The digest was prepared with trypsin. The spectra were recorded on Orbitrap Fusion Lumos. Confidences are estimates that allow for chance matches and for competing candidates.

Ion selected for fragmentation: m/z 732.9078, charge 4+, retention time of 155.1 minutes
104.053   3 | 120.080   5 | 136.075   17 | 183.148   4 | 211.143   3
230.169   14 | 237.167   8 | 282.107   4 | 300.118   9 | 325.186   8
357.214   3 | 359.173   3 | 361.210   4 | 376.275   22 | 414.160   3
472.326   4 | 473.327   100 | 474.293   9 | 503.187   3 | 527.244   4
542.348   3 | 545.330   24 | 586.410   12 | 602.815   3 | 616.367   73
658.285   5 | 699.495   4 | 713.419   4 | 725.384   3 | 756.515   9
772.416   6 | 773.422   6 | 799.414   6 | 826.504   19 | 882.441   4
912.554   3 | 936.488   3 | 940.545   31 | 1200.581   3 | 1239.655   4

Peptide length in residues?
It has 23 residues.

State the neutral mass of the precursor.
Computed: 2927.602 Da. Method: (m/z − 1.00728) × 4.

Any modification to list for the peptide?
Yes, specifically a TMT 6/10/11-plex tag on the N-terminus and a TMT 6/10/11-plex tag on K23.

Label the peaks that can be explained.
y1 376.275 | y2 473.327 | y2^2 237.167 | y3 586.410 | y4 699.495 | y5 756.515 | b1 361.210 | b2 474.293 | b3 545.330 | b4 616.367 | b5 713.419 | b6 826.504 | b7 940.545 | b10 1239.655 | a7 912.554 | PI-CO internal 183.148 | PI internal 211.143 | PSD-H2O internal 282.107 | PSD internal 300.118 | PIN internal 325.186 | INM internal 359.173 | NPSD internal 414.160 | PSDIN internal 527.244 | PSDINM internal 658.285 | immonium M 104.053 | immonium Y 136.075 | tag ion 230.169

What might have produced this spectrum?
[+229.1629]-MLAAPINPSDINMIQGNYGLLPK[+229.1629], probability 0.99

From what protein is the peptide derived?
Enoyl-[acyl-carrier-protein] reductase, mitochondrial (MECR, A0ABI8A2T1), residues 77 to 99.

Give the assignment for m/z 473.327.
The ion y2 gives the peak at m/z 473.327; it corresponds to the last 2 residues (PK), charge 1+.

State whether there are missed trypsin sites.
Missed cleavages: none.

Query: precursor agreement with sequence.
Compared with the calculated m/z (732.9077), the error amounts to +0.1 ppm.